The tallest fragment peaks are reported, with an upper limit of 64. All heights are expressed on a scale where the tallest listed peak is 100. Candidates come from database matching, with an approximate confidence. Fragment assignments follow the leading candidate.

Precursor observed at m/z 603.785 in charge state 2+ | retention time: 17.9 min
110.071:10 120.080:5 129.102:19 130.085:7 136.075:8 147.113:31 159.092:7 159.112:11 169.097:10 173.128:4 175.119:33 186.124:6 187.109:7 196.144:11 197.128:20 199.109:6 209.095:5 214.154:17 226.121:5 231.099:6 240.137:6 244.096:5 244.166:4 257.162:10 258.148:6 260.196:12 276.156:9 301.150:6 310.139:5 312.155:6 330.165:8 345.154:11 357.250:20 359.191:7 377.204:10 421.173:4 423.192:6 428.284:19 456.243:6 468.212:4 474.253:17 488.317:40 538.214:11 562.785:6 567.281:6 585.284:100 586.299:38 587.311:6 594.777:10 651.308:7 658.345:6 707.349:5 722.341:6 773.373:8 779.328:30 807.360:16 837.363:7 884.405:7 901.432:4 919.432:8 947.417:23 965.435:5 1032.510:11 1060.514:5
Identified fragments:
147.113: y_1 +K
276.156: y_2 +E
423.192: y_3 +M(ox)
538.214: y_4 +D
651.308: y_5 +I
722.341: y_6 +A
837.363: y_7 +D
965.435: y_8 +Q
129.102: y_1-H2O
130.085: y_1-NH3
258.148: y_2-H2O
359.191: y_3-CH4SO
658.345: y_6-CH4SO
773.373: y_7-CH4SO
901.432: y_8-CH4SO
947.417: y_8-H2O
1060.514: y_9-H2O
468.212: b_4-NH3
214.154: a_2
594.777: parent-H2O^2
Best candidate: QIQDAIDM(ox)EK
Match probability: 99%
Also possible: none in contention
Modifications: oxidation on M8; Molecular formula: C49H83N13O20S; Bonds covered: 8 of 9; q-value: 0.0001; Measured neutral mass: 1205.555 Da; Order not fixed by the main ion series: Q1-I2

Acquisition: The sample was taken from Bos taurus. Sample details: strain: Holstein; material: rumen epithelium. The peptides come from proteins digested with trypsin. Acquisition: HCD on Q Exactive HF.